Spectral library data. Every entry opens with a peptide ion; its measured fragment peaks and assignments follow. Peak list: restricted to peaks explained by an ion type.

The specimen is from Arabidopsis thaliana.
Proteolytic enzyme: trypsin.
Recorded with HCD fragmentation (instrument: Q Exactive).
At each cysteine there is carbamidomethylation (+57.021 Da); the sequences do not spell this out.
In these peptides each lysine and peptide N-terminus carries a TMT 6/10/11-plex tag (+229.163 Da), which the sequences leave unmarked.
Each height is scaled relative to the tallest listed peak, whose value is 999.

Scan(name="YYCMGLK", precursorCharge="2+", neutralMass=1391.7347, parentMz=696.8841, msms=[(136.0779, 89, "Imm-Y"), (230.1735, 999, "cleaved tag"), (365.2422, 120, "a1"), (376.2804, 323, "y1"), (393.2405, 153, "b1"), (489.3663, 59, "y2"), (546.3915, 77, "y3"), (556.3062, 42, "b2"), (677.4321, 78, "y4"), (716.3403, 47, "b3"), (837.4692, 71, "y5"), (838.4836, 37, "y5+i"), (847.3800, 38, "b4"), (904.4088, 54, "b5"), (1000.5288, 77, "y6")])
Confidence in the match: 99%

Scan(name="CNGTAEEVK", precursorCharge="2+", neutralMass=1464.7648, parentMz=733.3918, msms=[(230.1729, 999, "cleaved tag"), (362.2064, 242, "a1"), (376.2774, 588, "y1"), (390.2030, 304, "b1"), (475.3466, 220, "y2"), (504.2458, 162, "b2"), (561.2590, 88, "b3"), (586.3832, 61, "y3-H2O"), (604.3851, 259, "y3"), (634.3199, 84, "a4"), (662.3188, 196, "b4"), (724.3875, 237, "prec-H2O(2+)"), (724.8756, 284, "prec-NH3(2+)"), (804.4662, 153, "y5"), (862.3946, 287, "b6"), (962.5364, 176, "y7"), (991.4251, 396, "b7"), (992.4405, 117, "b7+i"), (1076.5741, 116, "y8"), (1090.5083, 256, "b8")])
Confidence in the match: 90%

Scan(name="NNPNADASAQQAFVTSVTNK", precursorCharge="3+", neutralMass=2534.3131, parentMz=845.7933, msms=[(120.0825, 376, "Imm-F"), (230.1730, 999, "cleaved tag"), (328.1671, 230, "int(AQQ)"), (376.2810, 520, "y1"), (458.2653, 624, "b2"), (490.3217, 454, "y2"), (591.3749, 766, "y3"), (669.3605, 255, "b4"), (690.4464, 274, "y4"), (740.3997, 204, "b5"), (741.3926, 156, "b5+i"), (777.4780, 267, "y5"), (855.4377, 324, "b6"), (878.5258, 382, "y6"), (926.4730, 217, "b7"), (1013.5034, 263, "b8"), (1084.5358, 199, "b9")])
Confidence in the match: 99%

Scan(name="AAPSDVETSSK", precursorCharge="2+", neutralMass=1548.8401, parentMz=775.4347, msms=[(230.1708, 999, "cleaved tag"), (273.2128, 202, "a1"), (300.1200, 65, "int(PSD)"), (301.2080, 565, "b1"), (344.2502, 259, "a2"), (372.2456, 613, "b2"), (376.2769, 648, "y1"), (463.3098, 133, "y2"), (550.3404, 154, "y3"), (651.3891, 245, "y4"), (671.3589, 405, "b5"), (766.4246, 83, "prec-H2O(2+)"), (770.4271, 73, "b6"), (780.4304, 188, "y5"), (879.5019, 270, "y6"), (899.4710, 104, "b7"), (994.5294, 60, "y7"), (1000.5205, 46, "b8"), (1081.5647, 72, "y8"), (1087.5590, 35, "b9"), (1160.5973, 55, "y9-H2O"), (1178.6145, 560, "y9"), (1249.6516, 179, "y10")])
Confidence in the match: 99%

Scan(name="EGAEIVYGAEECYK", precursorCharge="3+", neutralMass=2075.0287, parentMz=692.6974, msms=[(133.0457, 127, "Imm-C(cam)"), (136.0779, 999, "Imm-Y"), (230.1740, 988, "cleaved tag"), (258.1136, 60, "int(GAE)"), (292.1348, 78, "int(YGA)"), (320.1667, 62, "int(VYG)"), (331.2229, 76, "a1"), (376.2821, 742, "y1"), (539.3479, 384, "y2"), (616.3242, 653, "b4"), (699.3795, 331, "y3"), (729.4106, 768, "b5"), (828.4750, 625, "b6"), (957.4556, 72, "y5"), (1085.5477, 90, "y7"), (1086.5535, 91, "y7+i")])
Confidence in the match: 99%